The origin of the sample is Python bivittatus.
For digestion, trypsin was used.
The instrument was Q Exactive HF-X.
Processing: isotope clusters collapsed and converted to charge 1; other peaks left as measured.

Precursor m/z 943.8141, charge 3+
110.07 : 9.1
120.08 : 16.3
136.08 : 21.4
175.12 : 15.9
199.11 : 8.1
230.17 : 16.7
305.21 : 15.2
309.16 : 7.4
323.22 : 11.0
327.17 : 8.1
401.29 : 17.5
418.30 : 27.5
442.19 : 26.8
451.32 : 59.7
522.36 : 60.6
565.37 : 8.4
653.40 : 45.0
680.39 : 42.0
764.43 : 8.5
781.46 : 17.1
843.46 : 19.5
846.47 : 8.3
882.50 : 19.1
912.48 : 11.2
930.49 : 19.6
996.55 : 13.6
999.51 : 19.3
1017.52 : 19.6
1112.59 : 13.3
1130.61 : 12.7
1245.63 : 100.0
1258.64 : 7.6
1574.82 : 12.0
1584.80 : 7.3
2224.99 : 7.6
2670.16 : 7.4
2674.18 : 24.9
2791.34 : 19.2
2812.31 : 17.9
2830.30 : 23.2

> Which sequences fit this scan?
[TMTpro]-IFDYSSLDPTQDFNTQMAK[TMTpro] 0.99

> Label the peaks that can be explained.
120.08 → imm F
136.08 → imm Y
199.11 → internal PT
305.21 → cleaved tag
309.16 → internal PTQ-18
327.17 → internal PTQ
418.30 → b1
442.19 → internal DPTQ
451.32 → y1
522.36 → y2
565.37 → b2
653.40 → y3
680.39 → b3
764.43 → y4-17
781.46 → y4
843.46 → b4
882.50 → y5
912.48 → b5-18
930.49 → b5
996.55 → y6
999.51 → b6-18
1017.52 → b6
1112.59 → b7-18
1130.61 → b7
1245.63 → b8
1258.64 → y8
1584.80 → y11

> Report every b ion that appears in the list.
b1, b2, b3, b4, b5, b6, b7 and b8.

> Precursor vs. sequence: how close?
The theoretical m/z is 943.8135, which gives an error of +0.6 ppm.

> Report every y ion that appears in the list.
y1, y2, y3, y4, y5, y6, y8 and y11.